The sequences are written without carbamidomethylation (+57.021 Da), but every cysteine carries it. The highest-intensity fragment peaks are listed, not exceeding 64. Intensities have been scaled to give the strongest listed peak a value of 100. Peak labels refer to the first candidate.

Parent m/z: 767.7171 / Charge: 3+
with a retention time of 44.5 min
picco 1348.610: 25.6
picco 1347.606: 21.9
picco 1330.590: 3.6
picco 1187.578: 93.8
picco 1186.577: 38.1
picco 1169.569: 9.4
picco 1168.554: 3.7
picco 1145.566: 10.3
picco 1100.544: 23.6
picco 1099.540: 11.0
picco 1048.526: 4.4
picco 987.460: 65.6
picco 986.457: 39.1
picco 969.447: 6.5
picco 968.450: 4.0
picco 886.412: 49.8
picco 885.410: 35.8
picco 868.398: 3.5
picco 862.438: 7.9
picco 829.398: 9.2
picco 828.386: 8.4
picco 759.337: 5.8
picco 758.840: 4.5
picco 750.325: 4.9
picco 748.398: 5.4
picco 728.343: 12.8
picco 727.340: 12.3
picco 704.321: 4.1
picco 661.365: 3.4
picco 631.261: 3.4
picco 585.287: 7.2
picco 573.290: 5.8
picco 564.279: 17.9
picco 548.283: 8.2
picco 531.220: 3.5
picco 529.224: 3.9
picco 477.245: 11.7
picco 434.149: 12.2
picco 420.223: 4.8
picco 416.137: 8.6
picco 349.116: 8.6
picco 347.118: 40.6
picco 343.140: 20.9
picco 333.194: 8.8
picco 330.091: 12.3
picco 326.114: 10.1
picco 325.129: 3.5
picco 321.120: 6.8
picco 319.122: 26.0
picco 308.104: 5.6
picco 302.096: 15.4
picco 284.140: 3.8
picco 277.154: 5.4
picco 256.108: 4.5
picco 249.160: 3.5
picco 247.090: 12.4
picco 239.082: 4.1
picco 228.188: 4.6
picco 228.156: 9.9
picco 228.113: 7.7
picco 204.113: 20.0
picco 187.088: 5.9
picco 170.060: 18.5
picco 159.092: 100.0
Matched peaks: 159.092 is Imm-W, 986.457 is b8, 564.279 is y10-H2O^2+, 1145.566 is y10, 349.116 is int(TCS), 548.283 is y5, 862.438 is y8, 573.290 is y10^2+, 748.398 is y7, 277.154 is b2, 1048.526 is y9, 968.450 is b8-H2O, 249.160 is a2, 661.365 is y6
Best hit: LYITTCSFVAPWNSLSSAQR (0.90)
Mods: only the fixed ones
Molecular formula: C103H157N27O31S
Precursor error: +1.5 ppm
Protein: Metalloproteinase inhibitor 1 (TIMP1, O02722)
Taxon: Equus caballus
Order taken from the database: L1-Y2, I3-F8, V9-A10, S16-R20
Likely interfering peptide: WCSLTGTYSGSWK (2+), giving 333.194 is y2, 347.118 is b2, 420.223 is y3, 434.149 is b3, 477.245 is y4, 727.340 is y6, 828.386 is y7, 885.410 is y8, 1099.540 is y10, 1186.577 is y11

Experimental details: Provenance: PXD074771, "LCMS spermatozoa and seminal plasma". Species of origin: Equus caballus. Conditions of this sample: material: seminal plasma. The peptides come from proteins digested with trypsin. Instrument = Q Exactive HF; fragmentation = HCD.